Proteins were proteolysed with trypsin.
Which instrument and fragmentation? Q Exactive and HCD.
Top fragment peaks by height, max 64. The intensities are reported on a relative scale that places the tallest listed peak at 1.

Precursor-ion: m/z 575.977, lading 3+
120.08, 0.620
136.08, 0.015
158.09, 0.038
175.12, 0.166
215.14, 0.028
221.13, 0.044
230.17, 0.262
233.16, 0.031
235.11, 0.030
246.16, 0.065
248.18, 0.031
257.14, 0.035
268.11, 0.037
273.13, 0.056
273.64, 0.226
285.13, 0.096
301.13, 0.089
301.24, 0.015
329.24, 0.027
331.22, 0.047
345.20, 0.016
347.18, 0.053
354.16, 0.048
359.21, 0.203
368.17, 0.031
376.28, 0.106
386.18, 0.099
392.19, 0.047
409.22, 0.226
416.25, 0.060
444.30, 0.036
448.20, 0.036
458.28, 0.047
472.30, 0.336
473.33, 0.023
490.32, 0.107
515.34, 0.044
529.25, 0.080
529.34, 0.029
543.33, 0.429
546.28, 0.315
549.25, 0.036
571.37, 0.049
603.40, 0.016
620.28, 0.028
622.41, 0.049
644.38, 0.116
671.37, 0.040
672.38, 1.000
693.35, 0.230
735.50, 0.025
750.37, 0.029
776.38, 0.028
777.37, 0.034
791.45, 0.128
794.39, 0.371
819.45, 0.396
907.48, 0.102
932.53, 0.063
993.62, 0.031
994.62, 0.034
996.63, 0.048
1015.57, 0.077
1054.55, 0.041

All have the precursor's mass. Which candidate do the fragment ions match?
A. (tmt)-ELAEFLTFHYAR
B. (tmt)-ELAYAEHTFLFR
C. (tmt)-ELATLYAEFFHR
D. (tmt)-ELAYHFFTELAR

A fits best.

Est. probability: 99%
Fragment ions:
| m/z | ion |
|---|---|
| 120.08 | imm. F |
| 136.08 | imm. Y |
| 158.09 | y1-NH3 |
| 175.12 | y1 |
| 215.14 | internal-LT |
| 230.17 | tag ion |
| 235.11 | internal-YA |
| 246.16 | y2 |
| 257.14 | internal-FH-CO |
| 273.13 | internal-HY-CO |
| 273.64 | y4++ |
| 285.13 | internal-FH |
| 301.13 | internal-HY |
| 331.22 | a1 |
| 347.18 | y5++ |
| 359.21 | b1 |
| 368.17 | internal-TFH-H2O |
| 386.18 | internal-TFH |
| 392.19 | y3-NH3 |
| 409.22 | y3 |
| 444.30 | a2 |
| 448.20 | internal-FHY |
| 472.30 | b2 |
| 515.34 | a3 |
| 529.25 | y4-NH3 |
| 543.33 | b3 |
| 546.28 | y4 |
| 549.25 | internal-TFHY |
| 644.38 | a4 |
| 672.38 | b4 |
| 693.35 | y5 |
| 776.38 | y6-H2O |
| 777.37 | y6-NH3 |
| 791.45 | a5 |
| 794.39 | y6 |
| 819.45 | b5 |
| 907.48 | y7 |
| 932.53 | b6 |
| 1015.57 | b7-H2O |
| 1054.55 | y8 |